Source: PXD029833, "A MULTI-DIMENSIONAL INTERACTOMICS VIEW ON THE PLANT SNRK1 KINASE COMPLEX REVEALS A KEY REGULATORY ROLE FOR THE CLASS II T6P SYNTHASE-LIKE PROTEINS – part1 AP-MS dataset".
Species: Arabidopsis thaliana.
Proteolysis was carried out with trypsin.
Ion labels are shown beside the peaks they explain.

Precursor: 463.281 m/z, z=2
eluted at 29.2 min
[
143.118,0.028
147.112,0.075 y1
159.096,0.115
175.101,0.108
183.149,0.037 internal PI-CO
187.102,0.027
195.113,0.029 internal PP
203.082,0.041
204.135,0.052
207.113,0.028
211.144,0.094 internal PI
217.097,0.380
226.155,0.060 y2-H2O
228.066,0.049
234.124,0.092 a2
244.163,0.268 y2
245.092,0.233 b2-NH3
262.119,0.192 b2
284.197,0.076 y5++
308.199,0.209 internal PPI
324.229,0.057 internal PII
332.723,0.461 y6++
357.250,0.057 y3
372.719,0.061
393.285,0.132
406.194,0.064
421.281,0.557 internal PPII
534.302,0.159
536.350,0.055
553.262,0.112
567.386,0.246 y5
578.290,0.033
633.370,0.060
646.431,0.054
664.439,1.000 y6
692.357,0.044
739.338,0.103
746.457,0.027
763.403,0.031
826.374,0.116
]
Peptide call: FNPPIIPK
Confidence: confident
Theoretical neutral mass: 924.5433 Da | Share of listed intensity explained: 67% | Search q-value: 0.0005 | Residues the ladder does not order: F1-N2, P4-I5